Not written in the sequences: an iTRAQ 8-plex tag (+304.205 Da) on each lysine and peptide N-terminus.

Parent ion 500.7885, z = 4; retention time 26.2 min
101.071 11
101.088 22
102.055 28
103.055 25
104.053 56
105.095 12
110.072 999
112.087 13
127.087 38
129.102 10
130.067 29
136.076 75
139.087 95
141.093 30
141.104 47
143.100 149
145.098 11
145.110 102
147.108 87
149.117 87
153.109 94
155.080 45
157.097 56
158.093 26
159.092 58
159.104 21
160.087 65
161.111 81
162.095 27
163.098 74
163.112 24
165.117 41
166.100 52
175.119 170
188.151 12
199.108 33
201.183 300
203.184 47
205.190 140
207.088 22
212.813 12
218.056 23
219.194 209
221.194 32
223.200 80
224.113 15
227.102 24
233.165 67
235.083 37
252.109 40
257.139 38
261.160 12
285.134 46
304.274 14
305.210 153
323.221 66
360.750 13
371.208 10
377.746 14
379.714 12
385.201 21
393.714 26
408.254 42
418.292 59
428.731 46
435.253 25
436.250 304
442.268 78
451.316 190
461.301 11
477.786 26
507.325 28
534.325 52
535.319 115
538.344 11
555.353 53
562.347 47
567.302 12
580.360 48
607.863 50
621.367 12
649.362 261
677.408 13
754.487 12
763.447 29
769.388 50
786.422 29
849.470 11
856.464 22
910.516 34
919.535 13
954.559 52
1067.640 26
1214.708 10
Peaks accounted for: 175.119: y1 +R, 754.487: y3 +FK, 377.746: y3++, 442.268: y4++ +E, 954.559: y5 +A, 477.786: y5++, 1067.640: y6 +I, 534.325: y6++, 1214.708: y7 +F, 607.863: y7++, 436.250: b1 +M, 535.319: b2 +V, 649.362: b3 +N, 786.422: b4 +H, 393.714: b4++, 158.093: y1-NH3, 769.388: b4-NH3, 385.201: b4-NH3++, 408.254: a1, 507.325: a2, 621.367: a3, 224.113: internal-NH-CO, 233.165: internal-FI-CO, 252.109: internal-NH, 257.139: internal-HF-CO, 261.160: internal-FI, 285.134: internal-HF, 102.055: E immonium, 104.053: M immonium, 110.072: H immonium, 112.087: R-NH3 immonium, 305.210: cleaved tag
Assignment: MVNHFIAEFKR (prob. 99%)
Chemical formula: C78[13C]14H146N24[15N]2O21S
Calculated mass: 1999.1287 Da
Bond coverage: 9 of 10
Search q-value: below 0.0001

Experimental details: The material is from Acanthochromis polyacanthus. The sample: material: whole brain; time: juvenile, 5 weeks old; extract: protein, tryptic peptides, SCX fractionated; mixed channels: control and elevated CO2 (short-term, long-term, inter-generational) for sensitive and tolerant parental phenotypes. The digesting enzyme was trypsin. Measured on Q Exactive HF.